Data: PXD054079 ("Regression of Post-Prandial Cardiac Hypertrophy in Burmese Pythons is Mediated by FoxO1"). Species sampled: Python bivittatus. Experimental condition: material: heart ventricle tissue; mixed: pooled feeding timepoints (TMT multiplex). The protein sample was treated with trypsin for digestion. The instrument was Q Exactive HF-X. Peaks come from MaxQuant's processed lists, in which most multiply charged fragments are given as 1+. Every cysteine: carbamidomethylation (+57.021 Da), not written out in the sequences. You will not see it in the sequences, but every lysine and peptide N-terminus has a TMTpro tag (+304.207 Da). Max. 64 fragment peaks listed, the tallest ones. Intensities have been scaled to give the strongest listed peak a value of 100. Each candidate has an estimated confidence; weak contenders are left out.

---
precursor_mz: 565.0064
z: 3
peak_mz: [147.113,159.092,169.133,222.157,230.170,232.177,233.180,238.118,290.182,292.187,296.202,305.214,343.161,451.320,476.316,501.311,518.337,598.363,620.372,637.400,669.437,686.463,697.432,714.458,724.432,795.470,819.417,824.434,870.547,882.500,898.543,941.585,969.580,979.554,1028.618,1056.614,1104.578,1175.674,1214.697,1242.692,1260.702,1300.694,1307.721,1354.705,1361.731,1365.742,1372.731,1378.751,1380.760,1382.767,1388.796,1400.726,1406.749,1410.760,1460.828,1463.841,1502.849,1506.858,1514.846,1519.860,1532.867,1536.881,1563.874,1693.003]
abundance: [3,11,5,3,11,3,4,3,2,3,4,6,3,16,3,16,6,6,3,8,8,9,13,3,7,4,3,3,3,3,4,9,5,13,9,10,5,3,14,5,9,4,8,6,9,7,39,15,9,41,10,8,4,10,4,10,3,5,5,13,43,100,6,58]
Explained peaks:
| m/z | ion |
|---|---|
| 159.092 | W immonium |
| 305.214 | whole tag |
| 451.320 | y1 |
| 501.311 | b2-NH3 |
| 518.337 | b2 |
| 598.363 | b3-NH3 |
| 620.372 | y2-NH3 |
| 637.400 | y2 |
| 686.463 | a4 |
| 697.432 | b4-NH3 |
| 714.458 | b4 |
| 724.432 | y3 |
| 795.470 | y4 |
| 870.547 | a6 |
| 882.500 | y5 |
| 898.543 | b6 |
| 941.585 | a7 |
| 969.580 | b7 |
| 979.554 | y6 |
| 1028.618 | a8 |
| 1056.614 | b8 |
| 1175.674 | y8 |
| 1214.697 | a9 |
| 1242.692 | b9 |
| 1693.003 | precursor |
Possible peptides:
1. GRPVPSASWK	near certain, 99%
Mods: only the fixed ones
Molecular formula: C65[13C]14H127N17[15N]4O19
Calculated monoisotopic mass: 1691.9968 Da
Error: +0.3 ppm
Cleavages seen: 7 of 9
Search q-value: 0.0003
Source protein: Titin (TTN, A0A9F5I8Y1)
Location: 24713-24722
Organism: Python bivittatus
Precursor neutral mass: 1691.997 Da